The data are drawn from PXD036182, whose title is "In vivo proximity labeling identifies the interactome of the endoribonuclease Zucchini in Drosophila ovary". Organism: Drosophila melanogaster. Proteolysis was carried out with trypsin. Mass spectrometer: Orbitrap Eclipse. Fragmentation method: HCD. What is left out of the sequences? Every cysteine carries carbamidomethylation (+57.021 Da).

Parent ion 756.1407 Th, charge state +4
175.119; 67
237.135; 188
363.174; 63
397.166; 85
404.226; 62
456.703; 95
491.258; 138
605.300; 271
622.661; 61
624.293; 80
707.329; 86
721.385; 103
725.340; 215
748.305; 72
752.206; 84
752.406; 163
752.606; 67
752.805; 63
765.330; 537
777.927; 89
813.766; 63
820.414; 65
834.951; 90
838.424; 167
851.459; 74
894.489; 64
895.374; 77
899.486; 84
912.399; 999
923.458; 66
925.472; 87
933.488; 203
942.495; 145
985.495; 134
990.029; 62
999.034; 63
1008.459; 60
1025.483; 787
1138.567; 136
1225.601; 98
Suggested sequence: VHCLNTLFSKLQINQSIIFCNSTQR (0.99)
Calculated monoisotopic mass: 3020.5324 Da
Matched intensity: 86%
Backbone bonds with an ion: 18 of 24
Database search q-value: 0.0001
Taxon: Drosophila melanogaster
Residues the ladder does not order: V1-H2, L4-N5, S9-Q12, T23-Q24
Peak annotations:
175.119  y1+
237.135  b2+
363.174  b6++
397.166  b3+
404.226  y3+
456.703  y7++
491.258  y4+
605.300  y5+
624.293  b5+
707.329  b6-H2O+
721.385  b12++
725.340  b6+
748.305  y6-NH3+
765.330  y6+
777.927  b13++
820.414  b7-H2O+
834.951  b14++
838.424  b7+
895.374  y7-NH3+
912.399  y7+
933.488  b16-H2O++
942.495  b16++
985.495  b8+
990.029  b17-H2O++
999.034  b17++
1008.459  y8-NH3+
1025.483  y8+
1138.567  y9+
1225.601  y10+